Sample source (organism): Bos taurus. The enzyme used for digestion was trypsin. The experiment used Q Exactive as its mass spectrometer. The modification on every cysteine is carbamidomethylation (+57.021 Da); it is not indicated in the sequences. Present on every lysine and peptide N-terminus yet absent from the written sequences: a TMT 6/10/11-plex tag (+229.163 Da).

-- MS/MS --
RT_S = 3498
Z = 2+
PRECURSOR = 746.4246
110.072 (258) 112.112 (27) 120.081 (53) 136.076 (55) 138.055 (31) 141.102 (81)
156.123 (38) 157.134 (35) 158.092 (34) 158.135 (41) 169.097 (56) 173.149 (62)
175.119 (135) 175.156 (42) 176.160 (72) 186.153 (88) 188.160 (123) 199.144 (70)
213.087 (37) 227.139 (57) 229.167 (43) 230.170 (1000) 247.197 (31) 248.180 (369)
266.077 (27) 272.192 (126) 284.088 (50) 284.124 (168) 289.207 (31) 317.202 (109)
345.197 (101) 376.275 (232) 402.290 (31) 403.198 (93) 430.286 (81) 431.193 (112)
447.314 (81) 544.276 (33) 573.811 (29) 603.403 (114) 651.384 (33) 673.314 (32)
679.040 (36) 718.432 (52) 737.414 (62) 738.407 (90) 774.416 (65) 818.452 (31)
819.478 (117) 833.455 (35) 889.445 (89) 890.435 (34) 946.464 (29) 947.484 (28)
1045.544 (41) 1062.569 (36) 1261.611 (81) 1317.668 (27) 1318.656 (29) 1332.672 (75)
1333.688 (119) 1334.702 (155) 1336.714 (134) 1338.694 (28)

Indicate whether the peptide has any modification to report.
None to report.

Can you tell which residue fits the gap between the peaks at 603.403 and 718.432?
Gap of 115.029 observed, consistent with residue mass 115.027 for aspartate (D).

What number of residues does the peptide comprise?
10 residues.

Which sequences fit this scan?
SLTQDDGVAK
How sure: 99%
Next best: none

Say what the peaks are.
| m/z | ion |
|---|---|
| 376.275 | y1 |
| 447.314 | y2 |
| 603.403 | y4 |
| 718.432 | y5 |
| 833.455 | y6 |
| 1062.569 | y8 |
| 317.202 | b1 |
| 430.286 | b2 |
| 774.416 | b5 |
| 889.445 | b6 |
| 946.464 | b7 |
| 1045.544 | b8 |
| 289.207 | a1 |
| 402.290 | a2 |
| 737.414 | precursor-H2O²⁺ |
| 230.170 | tag ion |